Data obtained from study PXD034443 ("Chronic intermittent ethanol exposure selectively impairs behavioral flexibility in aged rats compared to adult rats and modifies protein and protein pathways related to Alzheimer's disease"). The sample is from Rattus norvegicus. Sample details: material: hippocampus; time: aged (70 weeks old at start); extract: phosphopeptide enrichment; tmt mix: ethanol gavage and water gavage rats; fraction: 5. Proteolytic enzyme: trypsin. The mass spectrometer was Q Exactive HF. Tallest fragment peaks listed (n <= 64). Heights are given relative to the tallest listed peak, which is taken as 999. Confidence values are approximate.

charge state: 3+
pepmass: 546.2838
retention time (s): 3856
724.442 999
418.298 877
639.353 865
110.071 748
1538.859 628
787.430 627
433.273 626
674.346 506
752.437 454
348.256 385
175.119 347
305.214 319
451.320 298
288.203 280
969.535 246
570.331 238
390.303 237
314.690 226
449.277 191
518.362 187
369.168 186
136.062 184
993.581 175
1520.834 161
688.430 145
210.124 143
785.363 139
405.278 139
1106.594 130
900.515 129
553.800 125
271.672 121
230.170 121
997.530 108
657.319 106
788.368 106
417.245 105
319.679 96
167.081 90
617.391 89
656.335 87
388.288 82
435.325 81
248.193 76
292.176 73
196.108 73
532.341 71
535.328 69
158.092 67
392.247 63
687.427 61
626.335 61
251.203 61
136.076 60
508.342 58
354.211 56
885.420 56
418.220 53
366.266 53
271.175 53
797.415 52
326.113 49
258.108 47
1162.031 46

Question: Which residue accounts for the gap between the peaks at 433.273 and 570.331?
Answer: The gap equals 137.058 and corresponds to histidine (H), which has a residue mass of 137.059.

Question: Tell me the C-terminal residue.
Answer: Arginine (R).

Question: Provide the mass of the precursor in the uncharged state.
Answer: Applying (m/z − 1.00728) × 3 yields 1635.830 Da.

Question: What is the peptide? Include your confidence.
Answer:
- (tmtpro)-QHS(ph)LLQEELR | 0.99

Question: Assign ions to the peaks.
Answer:
110.071 → H immonium
158.092 → y1-NH3
175.119 → y1
258.108 → internal QE
271.175 → y2-NH3
288.203 → y2
305.214 → intact tag
369.168 → b3(2+)
405.278 → a1
417.245 → y3
433.273 → b1
553.800 → y9-H3PO4(2+)
570.331 → b2
626.335 → b8-H3PO4(2+)
639.353 → b3-H3PO4
656.335 → y5-H2O
657.319 → y5-NH3
674.346 → y5
752.437 → b4-H3PO4
787.430 → y6
900.515 → y7
969.535 → y8-H3PO4
993.581 → b6-H3PO4
1106.594 → y9-H3PO4

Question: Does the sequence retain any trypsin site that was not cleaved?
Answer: Missed sites: 0.